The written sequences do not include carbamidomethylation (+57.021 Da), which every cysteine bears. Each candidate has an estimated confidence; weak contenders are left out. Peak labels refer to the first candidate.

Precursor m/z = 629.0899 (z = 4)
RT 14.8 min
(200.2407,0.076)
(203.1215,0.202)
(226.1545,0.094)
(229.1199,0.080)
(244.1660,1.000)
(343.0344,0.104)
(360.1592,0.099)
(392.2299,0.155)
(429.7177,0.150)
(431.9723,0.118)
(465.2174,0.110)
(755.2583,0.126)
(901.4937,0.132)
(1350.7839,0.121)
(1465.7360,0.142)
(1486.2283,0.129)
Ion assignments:
203.12	a2
226.15	y2-H2O
229.12	int(VE)
244.17	y2
360.16	b3
392.23	y7²⁺
Matches:
1. MVEFSIYADIPHLLTPIITDPK | 60%
2. another sequence or form | 40%
Precursor neutral mass: 2512.330 Da

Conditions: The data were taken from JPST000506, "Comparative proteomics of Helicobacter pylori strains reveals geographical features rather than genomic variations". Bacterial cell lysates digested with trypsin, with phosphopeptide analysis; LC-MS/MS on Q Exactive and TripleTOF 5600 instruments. The sample: organism: Helicobacter pylori. Digest: trypsin.